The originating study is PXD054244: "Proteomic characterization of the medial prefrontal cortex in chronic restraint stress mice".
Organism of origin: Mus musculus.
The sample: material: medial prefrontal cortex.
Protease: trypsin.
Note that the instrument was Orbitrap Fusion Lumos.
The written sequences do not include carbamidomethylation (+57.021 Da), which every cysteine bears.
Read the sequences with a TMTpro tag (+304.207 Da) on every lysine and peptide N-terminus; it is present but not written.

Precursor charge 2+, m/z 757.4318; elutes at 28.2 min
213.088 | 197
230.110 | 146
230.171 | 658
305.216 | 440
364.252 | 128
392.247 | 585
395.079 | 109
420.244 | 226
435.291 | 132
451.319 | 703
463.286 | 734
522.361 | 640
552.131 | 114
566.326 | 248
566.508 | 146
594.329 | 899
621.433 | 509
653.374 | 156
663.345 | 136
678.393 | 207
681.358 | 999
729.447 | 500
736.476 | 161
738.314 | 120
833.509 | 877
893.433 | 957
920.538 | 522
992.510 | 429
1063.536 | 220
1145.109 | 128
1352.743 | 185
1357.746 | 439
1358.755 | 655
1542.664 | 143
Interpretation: SAMSPDVAK, probability 0.99
Chemical formula: C53[13C]14H114N12[15N]4O20S
Error: +1.5 ppm
Explained intensity: 70%
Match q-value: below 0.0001
Source protein: 480-kDa ankyrinG (Ank3, W6PPR4)
Protein positions: 2288-2296
Neutral mass: 1512.849 Da
Annotation:
213.088 | 197 <PD internal>
230.110 | 146 <unknown>
230.171 | 658 <unknown>
305.216 | 440 <tag ion>
364.252 | 128 <a1>
392.247 | 585 <b1>
395.079 | 109 <unknown>
420.244 | 226 <unknown>
435.291 | 132 <a2>
451.319 | 703 <y1>
463.286 | 734 <b2>
522.361 | 640 <y2>
552.131 | 114 <unknown>
566.326 | 248 <a3>
566.508 | 146 <unknown>
594.329 | 899 <b3>
621.433 | 509 <y3>
653.374 | 156 <unknown>
663.345 | 136 <b4-H2O>
678.393 | 207 <unknown>
681.358 | 999 <b4>
729.447 | 500 <unknown>
736.476 | 161 <unknown>
738.314 | 120 <unknown>
833.509 | 877 <y5>
893.433 | 957 <b6>
920.538 | 522 <y6>
992.510 | 429 <b7>
1063.536 | 220 <b8>
1145.109 | 128 <unknown>
1352.743 | 185 <unknown>
1357.746 | 439 <unknown>
1358.755 | 655 <unknown>
1542.664 | 143 <unknown>